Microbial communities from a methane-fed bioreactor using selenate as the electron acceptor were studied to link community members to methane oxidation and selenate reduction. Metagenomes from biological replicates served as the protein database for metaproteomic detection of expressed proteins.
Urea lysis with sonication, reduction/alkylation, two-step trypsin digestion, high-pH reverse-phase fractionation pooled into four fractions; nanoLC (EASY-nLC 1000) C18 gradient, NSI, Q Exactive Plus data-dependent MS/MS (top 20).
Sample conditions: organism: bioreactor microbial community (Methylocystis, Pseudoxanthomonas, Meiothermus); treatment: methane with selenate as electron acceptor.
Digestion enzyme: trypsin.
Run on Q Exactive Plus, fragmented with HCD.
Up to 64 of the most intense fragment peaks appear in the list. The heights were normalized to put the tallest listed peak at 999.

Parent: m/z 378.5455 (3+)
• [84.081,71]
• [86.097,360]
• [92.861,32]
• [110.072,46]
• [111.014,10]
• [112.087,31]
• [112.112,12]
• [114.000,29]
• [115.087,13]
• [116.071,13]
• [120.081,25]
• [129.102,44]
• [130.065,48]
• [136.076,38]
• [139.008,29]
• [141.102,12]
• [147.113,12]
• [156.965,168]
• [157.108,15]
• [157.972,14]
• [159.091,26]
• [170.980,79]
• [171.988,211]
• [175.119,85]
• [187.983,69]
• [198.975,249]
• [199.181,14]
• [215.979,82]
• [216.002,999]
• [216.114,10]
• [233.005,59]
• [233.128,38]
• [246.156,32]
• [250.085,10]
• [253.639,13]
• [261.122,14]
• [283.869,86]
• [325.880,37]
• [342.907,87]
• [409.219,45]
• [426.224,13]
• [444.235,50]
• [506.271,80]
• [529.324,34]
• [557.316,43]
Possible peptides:
#1 RWTIAPYAR [high]
Precursor error: +0.4 ppm | Cleavages seen: 6 of 8 | Neutral mass: 1132.615 Da
Assigned peaks:
imm. L/I: 86.097
imm. R-17: 112.087
imm. Y: 136.076
y1-18: 157.108
imm. W: 159.091
y1: 175.119
y2: 246.156
y4^2+: 253.639
y3: 409.219
b3-18: 426.224
b3: 444.235
y4: 506.271
a4: 529.324
b4: 557.316